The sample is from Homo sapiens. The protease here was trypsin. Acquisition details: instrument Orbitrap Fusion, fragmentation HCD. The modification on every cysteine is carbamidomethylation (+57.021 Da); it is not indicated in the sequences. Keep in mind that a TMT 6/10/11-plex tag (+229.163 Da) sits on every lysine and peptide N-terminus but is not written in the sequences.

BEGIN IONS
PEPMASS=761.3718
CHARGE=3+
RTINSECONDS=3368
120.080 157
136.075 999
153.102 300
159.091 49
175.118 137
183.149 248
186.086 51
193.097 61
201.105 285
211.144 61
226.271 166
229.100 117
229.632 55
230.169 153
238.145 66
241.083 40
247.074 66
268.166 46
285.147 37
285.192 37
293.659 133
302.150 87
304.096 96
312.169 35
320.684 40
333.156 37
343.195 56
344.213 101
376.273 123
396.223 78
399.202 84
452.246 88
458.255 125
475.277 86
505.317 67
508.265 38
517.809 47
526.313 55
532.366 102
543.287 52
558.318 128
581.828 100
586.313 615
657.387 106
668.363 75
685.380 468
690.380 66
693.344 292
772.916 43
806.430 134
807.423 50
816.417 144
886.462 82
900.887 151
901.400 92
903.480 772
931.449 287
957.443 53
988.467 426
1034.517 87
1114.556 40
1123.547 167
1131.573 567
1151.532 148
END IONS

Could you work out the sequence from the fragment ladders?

The precursor's neutral mass is 2281.094 Da, given m/z 761.3718 and charge 3+.

y series from the C-terminal end, starting value H2O + H+ (19.018):
y1 175.118: +156.100 = R
y3 508.265: +333.147 = a gap that may be F + W (this step gives no order)
y5 693.344: +185.079 = a gap that may be A + N, or G + Q (this step gives no order)
y6 806.430: +113.086 = L/I
y7 903.480: +97.050 = P
y8 1034.517: +131.037 = M
y9 1131.573: +97.056 = P
Step from the final y ion to the whole peptide (MH+): 1150.53 = an unread stretch

The b ladder begins at 1.007 (a proton) and is read from the N-terminus:
b1 344.213: +343.206 = N with the terminal +229.16
b2 458.255: +114.042 = N
b3 586.313: +128.058 = Q
b4 685.380: +99.067 = V
b5 816.417: +131.037 = M
b6 931.449: +115.032 = D
b7 988.467: +57.018 = G
b8 1151.532: +163.065 = Y

Sequence with mass gaps: NNQVMDGYPMPL[185.079 Da][333.147 Da]R. Each L may be isoleucine.

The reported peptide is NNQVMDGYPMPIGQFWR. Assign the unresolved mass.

185.079 Da is GQ, whose residues add up to 185.080.
333.147 Da is FW, whose residues add up to 333.148.
Peptide mass: 2281.098 Da (calculated).

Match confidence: almost certain
Identified fragments: 120.080 [immonium F], 136.075 [immonium Y], 159.091 [immonium W], 175.118 [y1+], 183.149 [internal-PI-CO], 186.086 [internal-GQ], 201.105 [internal-PM-CO], 211.144 [internal-PI], 229.100 [internal-PM], 230.169 [cleaved tag], 247.074 [internal-MD], 268.166 [internal-PIG], 304.096 [internal-MDG], 333.156 [internal-GQF], 344.213 [b1+], 396.223 [internal-PIGQ], 399.202 [internal-MPIG], 452.246 [y7++], 458.255 [b2+], 508.265 [y3+], 543.287 [internal-PIGQF], 558.318 [a3+], 586.313 [b3+], 657.387 [a4+], 685.380 [b4+], 693.344 [y5+], 806.430 [y6+], 816.417 [b5+], 886.462 [y7-NH3+], 903.480 [y7+], 931.449 [b6+], 988.467 [b7+], 1034.517 [y8+], 1114.556 [y9-NH3+], 1131.573 [y9+], 1151.532 [b8+]